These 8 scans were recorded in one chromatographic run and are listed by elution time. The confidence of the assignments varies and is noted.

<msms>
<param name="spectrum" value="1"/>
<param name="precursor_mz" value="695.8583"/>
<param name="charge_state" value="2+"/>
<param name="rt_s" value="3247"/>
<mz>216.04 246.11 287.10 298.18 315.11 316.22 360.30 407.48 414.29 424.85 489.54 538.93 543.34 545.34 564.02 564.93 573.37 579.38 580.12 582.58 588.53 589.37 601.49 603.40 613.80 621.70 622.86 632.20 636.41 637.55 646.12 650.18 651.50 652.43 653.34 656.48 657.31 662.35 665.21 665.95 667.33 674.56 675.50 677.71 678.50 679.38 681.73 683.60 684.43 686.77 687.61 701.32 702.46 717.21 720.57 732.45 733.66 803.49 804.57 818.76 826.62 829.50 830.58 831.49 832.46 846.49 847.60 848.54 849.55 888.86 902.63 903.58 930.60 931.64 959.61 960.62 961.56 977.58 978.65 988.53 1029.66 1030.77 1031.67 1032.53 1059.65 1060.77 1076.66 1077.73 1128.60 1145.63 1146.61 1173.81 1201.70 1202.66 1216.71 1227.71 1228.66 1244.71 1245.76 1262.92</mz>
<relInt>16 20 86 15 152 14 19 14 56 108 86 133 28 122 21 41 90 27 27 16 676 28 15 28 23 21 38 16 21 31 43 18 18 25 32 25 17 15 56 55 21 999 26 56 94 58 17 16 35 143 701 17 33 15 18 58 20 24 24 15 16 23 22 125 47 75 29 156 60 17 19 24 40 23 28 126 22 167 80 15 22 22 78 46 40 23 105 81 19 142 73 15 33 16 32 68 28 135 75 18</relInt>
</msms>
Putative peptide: [Carbamyl]-GDVVEFRGQNVK - probable
Molecular formula: C59H95N19O20
Calculated monoisotopic mass: 1389.7001 Da
Protein: Ribonuclease J2 (rnjB, O31760)
Taxon: Bacillus subtilis
Order taken from the database: G1-D2, F6-R7
Interpreted peaks:
246.11 → y2+
287.10 → a3+
315.11 → b3+
360.30 → y3+
414.29 → b4+
424.85 → y7++
489.54 → y8++
538.93 → y9++
543.34 → b5+
545.34 → y5+
573.37 → b10++
588.53 → y10++
684.43 → y6-NH3+
686.77 → precursor-H2O++
829.50 → b7-NH3+
831.49 → y7-NH3+
832.46 → y7-NH3+ M+1
846.49 → b7+
847.60 → b7+ M+1
848.54 → y7+
849.55 → y7+ M+1
903.58 → b8+
959.61 → y8-H2O+
960.62 → y8-NH3+
961.56 → y8-NH3+ M+1
977.58 → y8+
978.65 → y8+ M+1
1031.67 → b9+
1032.53 → b9+ M+1
1059.65 → y9-NH3+
1060.77 → y9-NH3+ M+1
1076.66 → y9+
1077.73 → y9+ M+1
1145.63 → b10+
1146.61 → b10+ M+1
1216.71 → a11+
1227.71 → b11-NH3+
1228.66 → b11-NH3+ M+1
1244.71 → b11+
1245.76 → b11+ M+1

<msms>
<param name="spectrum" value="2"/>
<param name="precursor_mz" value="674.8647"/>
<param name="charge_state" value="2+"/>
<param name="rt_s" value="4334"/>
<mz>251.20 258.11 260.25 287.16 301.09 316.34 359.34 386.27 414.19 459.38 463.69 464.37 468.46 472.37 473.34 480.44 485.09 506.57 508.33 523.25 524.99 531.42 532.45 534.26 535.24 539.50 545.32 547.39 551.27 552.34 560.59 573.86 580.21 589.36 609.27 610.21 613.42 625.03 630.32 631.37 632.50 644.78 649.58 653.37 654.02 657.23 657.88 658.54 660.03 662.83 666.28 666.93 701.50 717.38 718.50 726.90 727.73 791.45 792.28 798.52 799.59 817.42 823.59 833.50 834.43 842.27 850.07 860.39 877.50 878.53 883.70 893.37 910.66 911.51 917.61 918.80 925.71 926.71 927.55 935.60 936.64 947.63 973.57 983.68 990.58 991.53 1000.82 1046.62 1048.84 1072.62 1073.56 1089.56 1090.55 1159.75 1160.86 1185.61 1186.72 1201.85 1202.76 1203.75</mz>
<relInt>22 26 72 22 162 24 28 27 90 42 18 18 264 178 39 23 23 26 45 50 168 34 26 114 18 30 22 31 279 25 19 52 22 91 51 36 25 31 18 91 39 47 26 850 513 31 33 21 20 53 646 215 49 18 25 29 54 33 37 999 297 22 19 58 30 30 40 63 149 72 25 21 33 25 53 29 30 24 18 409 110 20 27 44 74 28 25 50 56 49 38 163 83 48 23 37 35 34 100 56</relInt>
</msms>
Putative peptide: [Carbamyl]-GAEIHPNDIVIK - probable
Molecular formula: C59H97N17O19
Calculated monoisotopic mass: 1347.7147 Da
Protein: (R,R)-butanediol dehydrogenase (bdhA, O34788)
Taxon: Bacillus subtilis
Order taken from the database: G1-A2, N7-D8
Interpreted peaks:
260.25 → y2+
301.09 → b3+
359.34 → y3+
386.27 → a4+
414.19 → b4+
468.46 → y8++
472.37 → y4+
473.34 → y4+ M+1
523.25 → a5+
524.99 → y9++
534.26 → b5-NH3+
535.24 → b5-NH3+ M+1
551.27 → b5+
552.34 → b5+ M+1
589.36 → y10++
630.32 → b6-H2O+
631.37 → b6-NH3+
632.50 → b6-NH3+ M+1
666.28 → precursor-H2O++
701.50 → y6+
798.52 → y7+
799.59 → y7+ M+1
860.39 → b8-NH3+
877.50 → b8+
878.53 → b8+ M+1
917.61 → y8-H2O+
918.80 → y8-H2O+ M+1
935.60 → y8+
936.64 → y8+ M+1
973.57 → b9-NH3+
990.58 → b9+
991.53 → b9+ M+1
1072.62 → b10-NH3+
1073.56 → b10-NH3+ M+1
1089.56 → b10+
1090.55 → b10+ M+1
1159.75 → y10-H2O+
1160.86 → y10-H2O+ M+1
1185.61 → b11-NH3+
1186.72 → b11-NH3+ M+1
1202.76 → b11+
1203.75 → b11+ M+1

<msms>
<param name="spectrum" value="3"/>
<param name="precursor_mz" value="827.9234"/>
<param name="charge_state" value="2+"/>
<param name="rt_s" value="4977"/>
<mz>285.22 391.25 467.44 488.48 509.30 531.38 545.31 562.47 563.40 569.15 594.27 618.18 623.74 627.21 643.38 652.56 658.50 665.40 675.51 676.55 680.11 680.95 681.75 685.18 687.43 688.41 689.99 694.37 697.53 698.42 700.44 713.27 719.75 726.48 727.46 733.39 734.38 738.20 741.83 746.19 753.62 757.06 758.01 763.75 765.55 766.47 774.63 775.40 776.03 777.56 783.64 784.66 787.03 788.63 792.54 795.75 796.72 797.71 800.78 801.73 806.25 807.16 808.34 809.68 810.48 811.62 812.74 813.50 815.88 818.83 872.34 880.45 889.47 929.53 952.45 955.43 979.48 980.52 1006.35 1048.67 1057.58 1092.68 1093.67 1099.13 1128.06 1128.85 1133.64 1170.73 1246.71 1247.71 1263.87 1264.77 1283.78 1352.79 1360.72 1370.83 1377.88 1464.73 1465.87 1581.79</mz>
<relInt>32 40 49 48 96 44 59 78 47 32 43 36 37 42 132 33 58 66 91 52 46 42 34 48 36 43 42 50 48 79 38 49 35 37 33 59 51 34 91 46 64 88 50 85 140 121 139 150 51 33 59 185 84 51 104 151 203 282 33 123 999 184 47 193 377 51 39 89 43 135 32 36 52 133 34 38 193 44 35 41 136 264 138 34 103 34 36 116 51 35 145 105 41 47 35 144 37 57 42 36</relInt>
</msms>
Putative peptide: [Carbamyl]-LKSIIQYTGVSDC[Carbamidomethyl]K - outside chance
Interpreted peaks:
285.22 → b2+
467.44 → b4-H2O+
509.30 → y4+
665.40 → y6+
726.48 → b6+
766.47 → y7+
929.53 → y8+
1057.58 → y9+
1170.73 → y10+
1283.78 → y11+
1352.79 → y12-H2O+
1370.83 → y12+

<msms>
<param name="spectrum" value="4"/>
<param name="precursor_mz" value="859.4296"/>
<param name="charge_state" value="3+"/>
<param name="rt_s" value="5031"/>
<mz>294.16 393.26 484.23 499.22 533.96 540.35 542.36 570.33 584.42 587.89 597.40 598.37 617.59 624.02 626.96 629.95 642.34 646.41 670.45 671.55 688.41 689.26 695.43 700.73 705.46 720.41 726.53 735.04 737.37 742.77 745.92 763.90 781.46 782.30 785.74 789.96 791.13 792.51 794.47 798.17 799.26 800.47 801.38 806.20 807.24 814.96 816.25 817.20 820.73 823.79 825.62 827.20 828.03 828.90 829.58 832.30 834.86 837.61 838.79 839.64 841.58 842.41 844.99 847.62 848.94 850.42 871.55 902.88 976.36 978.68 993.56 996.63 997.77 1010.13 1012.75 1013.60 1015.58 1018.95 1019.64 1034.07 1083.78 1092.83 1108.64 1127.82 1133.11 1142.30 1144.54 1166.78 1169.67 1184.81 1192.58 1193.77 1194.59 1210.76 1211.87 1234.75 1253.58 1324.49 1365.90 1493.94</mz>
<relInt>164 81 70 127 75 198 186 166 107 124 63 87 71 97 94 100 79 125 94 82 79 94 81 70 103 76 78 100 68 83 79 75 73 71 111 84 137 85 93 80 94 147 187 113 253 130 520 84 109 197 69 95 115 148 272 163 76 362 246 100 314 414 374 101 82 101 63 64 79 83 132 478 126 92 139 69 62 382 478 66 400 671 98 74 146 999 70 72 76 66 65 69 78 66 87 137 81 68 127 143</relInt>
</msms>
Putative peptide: [Carbamidomethyl]-VHVFPVQEDGSLQSPVSEAAHTGK - uncertain; else VH[Carbamidomethyl]VFPVQEDGSLQSPVSEAAHTGK - outside chance
The doubt is over which residue is modified.
Interpreted peaks, taking the likeliest candidate:
294.16 → b2+
393.26 → b3+
540.35 → b4+
542.36 → y11++
584.42 → y6+
597.40 → y12-H2O++
626.96 → b11++
695.43 → y7-H2O+
735.04 → y15++
791.13 → b14++
792.51 → y16++
800.47 → y8+
847.62 → b7-NH3+
978.68 → y10-H2O+
993.56 → b8+
996.63 → y10+
997.77 → y10+ M+1
1018.95 → y20++
1083.78 → y11+
1092.83 → y21++
1108.64 → b9+
1127.82 → b21-H2O++
1142.30 → y22++
1193.77 → y12-H2O+
1210.76 → y23++
1211.87 → y12+
1234.75 → b11-H2O+
1365.90 → b12+
1493.94 → b13+

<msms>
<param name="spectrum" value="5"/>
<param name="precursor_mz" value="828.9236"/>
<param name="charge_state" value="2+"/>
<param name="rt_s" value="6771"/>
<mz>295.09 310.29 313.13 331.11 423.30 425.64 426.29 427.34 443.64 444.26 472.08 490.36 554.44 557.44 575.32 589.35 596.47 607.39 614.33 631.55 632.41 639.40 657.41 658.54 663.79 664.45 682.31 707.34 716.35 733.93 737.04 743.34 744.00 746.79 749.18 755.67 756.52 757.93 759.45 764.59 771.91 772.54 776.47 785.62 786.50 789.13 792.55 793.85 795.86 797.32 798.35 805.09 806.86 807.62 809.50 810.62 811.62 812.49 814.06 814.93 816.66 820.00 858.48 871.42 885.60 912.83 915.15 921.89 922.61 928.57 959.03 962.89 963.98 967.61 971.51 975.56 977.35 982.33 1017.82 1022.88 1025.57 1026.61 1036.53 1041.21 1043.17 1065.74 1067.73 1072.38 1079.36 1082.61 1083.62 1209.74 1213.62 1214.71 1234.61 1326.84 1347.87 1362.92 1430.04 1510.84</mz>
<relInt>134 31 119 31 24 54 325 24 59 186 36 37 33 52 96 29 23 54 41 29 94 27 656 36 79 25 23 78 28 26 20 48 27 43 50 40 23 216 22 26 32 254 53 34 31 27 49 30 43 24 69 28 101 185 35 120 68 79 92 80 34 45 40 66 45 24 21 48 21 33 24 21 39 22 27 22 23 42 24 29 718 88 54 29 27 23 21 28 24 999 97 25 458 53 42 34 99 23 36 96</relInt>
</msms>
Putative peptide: [Carbamyl]-VTSLMGPGVDPHLYK - probable
Molecular formula: C74H117N19O22S
Calculated monoisotopic mass: 1655.8341 Da
Protein: Manganese-binding lipoprotein MntA (mntA, O34385)
Taxon: Bacillus subtilis
Order taken from the database: T2-S3, P11-H12
Interpreted peaks:
310.29 → y2+
313.13 → b3-H2O+
331.11 → b3+
423.30 → y3+
426.29 → b4-H2O+
427.34 → b4-H2O+ M+1
444.26 → b4+
575.32 → b5+
614.33 → b6-H2O+
632.41 → b6+
639.40 → y5-H2O+
657.41 → y5+
658.54 → y5+ M+1
757.93 → y14++
772.54 → y6+
871.42 → y7+
885.60 → b9+
928.57 → y8+
1025.57 → y9+
1026.61 → y9+ M+1
1082.61 → y10+
1083.62 → y10+ M+1
1213.62 → y11+
1214.71 → y11+ M+1
1234.61 → b12+
1347.87 → b13+
1510.84 → b14+

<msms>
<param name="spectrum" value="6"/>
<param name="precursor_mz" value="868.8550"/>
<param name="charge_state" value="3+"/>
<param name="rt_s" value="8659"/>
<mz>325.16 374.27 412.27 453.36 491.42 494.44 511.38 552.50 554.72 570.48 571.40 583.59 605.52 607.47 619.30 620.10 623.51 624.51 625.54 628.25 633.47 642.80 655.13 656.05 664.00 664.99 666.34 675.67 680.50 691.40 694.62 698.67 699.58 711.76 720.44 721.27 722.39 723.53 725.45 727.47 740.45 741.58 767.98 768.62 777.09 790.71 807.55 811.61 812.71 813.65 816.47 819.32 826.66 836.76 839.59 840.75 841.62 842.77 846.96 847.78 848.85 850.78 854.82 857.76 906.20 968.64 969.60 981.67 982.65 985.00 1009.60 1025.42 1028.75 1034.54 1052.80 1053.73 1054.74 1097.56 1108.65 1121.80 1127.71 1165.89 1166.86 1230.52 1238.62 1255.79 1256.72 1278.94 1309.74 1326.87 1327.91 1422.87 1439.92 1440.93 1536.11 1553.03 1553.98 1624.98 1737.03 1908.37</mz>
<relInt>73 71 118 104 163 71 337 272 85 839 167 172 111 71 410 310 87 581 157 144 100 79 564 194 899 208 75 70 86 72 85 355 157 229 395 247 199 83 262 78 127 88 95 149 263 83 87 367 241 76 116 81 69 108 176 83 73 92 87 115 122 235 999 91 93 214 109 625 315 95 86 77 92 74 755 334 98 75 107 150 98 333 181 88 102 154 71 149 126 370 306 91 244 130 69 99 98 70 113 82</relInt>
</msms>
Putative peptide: [Carbamyl]-RIVVLTNEGTEALLALGIKPVGAVK - favoured
Interpreted peaks:
374.27 → y4+
412.27 → b3+
491.42 → y10++
494.44 → b4-NH3+
511.38 → b4+
552.50 → y6-H2O+
570.48 → y6+
571.40 → y6+ M+1
583.59 → y12++
607.47 → b5-NH3+
624.51 → b5+
625.54 → b5+ M+1
655.13 → b12-H2O++
664.00 → b12++
675.67 → y14++
680.50 → y7-H2O+
698.67 → y7+
699.58 → y7+ M+1
711.76 → b20+++ or b13-H2O++
720.44 → b13++
725.45 → b6+
740.45 → y15++
777.09 → b14++
790.71 → y16++
811.61 → y8+
819.32 → y17++
839.59 → b7+
840.75 → b7+ M+1
968.64 → b8+
969.60 → b8+ M+1
981.67 → y10+
982.65 → y10+ M+1
1052.80 → y11+
1053.73 → y11+ M+1
1097.56 → y22++
1108.65 → b10-H2O+
1165.89 → y12+
1166.86 → y12+ M+1
1255.79 → b11+
1256.72 → b11+ M+1
1278.94 → y13+
1309.74 → b12-NH3+
1326.87 → b12+
1327.91 → b12+ M+1
1422.87 → b13-NH3+
1439.92 → b13+
1440.93 → b13+ M+1
1553.03 → b14+
1553.98 → b14+ M+1
1737.03 → b16+

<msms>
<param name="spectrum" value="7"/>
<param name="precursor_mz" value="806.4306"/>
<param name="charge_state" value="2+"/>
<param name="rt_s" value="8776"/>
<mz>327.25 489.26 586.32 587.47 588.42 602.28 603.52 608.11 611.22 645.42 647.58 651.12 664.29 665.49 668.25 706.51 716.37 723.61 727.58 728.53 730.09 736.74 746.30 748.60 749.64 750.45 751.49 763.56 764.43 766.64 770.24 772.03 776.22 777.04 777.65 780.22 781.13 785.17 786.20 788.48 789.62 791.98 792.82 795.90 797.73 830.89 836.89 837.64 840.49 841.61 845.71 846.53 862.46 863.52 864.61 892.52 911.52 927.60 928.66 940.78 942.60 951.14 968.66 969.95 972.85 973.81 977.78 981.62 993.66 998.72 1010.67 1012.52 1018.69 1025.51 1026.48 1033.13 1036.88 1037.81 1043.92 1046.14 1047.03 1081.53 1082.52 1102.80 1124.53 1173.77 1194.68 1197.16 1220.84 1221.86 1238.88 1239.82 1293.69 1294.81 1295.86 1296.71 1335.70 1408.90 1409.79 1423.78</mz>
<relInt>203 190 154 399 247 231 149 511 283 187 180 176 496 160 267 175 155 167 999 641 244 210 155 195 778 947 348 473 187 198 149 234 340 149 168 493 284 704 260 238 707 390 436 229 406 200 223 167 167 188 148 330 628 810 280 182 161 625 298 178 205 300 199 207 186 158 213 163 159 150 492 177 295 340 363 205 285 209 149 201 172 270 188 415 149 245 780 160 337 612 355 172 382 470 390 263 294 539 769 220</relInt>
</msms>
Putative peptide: [Carbamyl]-AYNPLFIYGGVGLGK - probable
Molecular formula: C77H114N18O20
Calculated monoisotopic mass: 1610.8457 Da
Protein: Chromosomal replication initiator protein DnaA (dnaA, P05648)
Taxon: Bacillus subtilis
Order taken from the database: A1-Y2, G9-V11, G12-L13, G14-K15
Interpreted peaks:
489.26 → b4+
587.47 → y7+
602.28 → b5+
611.22 → y12++
668.25 → y13++
749.64 → b6+ or y14++
750.45 → y8+
751.49 → y8+ M+1
797.73 → precursor-H2O++
862.46 → b7+
863.52 → y9+
864.61 → y9+ M+1
993.66 → y10-NH3+
1010.67 → y10+
1025.51 → b8+
1220.84 → y12+
1238.88 → b11+
1239.82 → b11+ M+1
1408.90 → b13+

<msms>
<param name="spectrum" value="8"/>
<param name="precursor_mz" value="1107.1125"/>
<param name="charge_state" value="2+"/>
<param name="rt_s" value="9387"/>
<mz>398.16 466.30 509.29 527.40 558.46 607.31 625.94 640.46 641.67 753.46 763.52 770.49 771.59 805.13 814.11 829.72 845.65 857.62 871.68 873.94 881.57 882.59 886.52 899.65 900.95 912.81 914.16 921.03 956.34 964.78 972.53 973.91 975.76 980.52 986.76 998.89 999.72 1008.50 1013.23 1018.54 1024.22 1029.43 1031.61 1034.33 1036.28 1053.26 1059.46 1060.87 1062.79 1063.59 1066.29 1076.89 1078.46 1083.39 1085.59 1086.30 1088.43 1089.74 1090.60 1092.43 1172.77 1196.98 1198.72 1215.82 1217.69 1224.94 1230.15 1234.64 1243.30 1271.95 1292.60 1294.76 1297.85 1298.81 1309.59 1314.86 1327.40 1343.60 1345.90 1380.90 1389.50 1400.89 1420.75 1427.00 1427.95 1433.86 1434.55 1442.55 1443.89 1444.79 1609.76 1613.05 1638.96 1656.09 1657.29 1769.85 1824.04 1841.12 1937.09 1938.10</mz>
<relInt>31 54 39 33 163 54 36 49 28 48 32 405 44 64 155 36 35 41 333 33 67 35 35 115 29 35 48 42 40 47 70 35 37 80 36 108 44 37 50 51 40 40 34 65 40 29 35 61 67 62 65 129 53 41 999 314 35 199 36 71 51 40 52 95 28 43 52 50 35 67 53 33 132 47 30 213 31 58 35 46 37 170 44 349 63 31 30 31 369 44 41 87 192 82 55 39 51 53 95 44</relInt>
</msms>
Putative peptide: [Carbamyl]-LTVDDFVRILVEPDNALLK - probable
Molecular formula: C100H165N25O31
Calculated monoisotopic mass: 2212.2103 Da
Protein: ATP-dependent protease ATPase subunit ClpY (clpY, P39778)
Taxon: Bacillus subtilis
Order taken from the database: L1-D4, F6-V7, P13-D14, N15-A16, L17-K19
Interpreted peaks:
558.46 → y5+
753.46 → y7-NH3+
770.49 → y7+
771.59 → y7+ M+1
814.11 → y14++
871.68 → y15++
881.57 → y8-H2O+
899.65 → y8+
972.53 → b8-NH3+
1085.59 → b9-NH3+
1198.72 → b10-NH3+
1215.82 → b10+
1224.94 → y11+
1297.85 → b11-NH3+
1298.81 → b11-NH3+ M+1
1314.86 → b11+
1380.90 → y12+
1443.89 → b12+
1444.79 → b12+ M+1
1638.96 → b14-NH3+
1656.09 → b14+
1824.04 → b16-NH3+
1841.12 → b16+
1937.09 → b17-NH3+

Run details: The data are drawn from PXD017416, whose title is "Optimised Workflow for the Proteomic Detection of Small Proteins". The sample was sourced from Bacillus subtilis subsp. subtilis str. 168. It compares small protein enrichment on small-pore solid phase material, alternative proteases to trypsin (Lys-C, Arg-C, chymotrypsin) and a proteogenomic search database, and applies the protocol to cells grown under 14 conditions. Recorded for this sample: strain: 168 trp+; material: cells; extract: Lys-C digest; method: LTQ Orbitrap Elite, CID. Digestion was done with trypsin. Fragmentation type: CID. Fragments were measured at unit resolution, so match them within 0.5 m/z.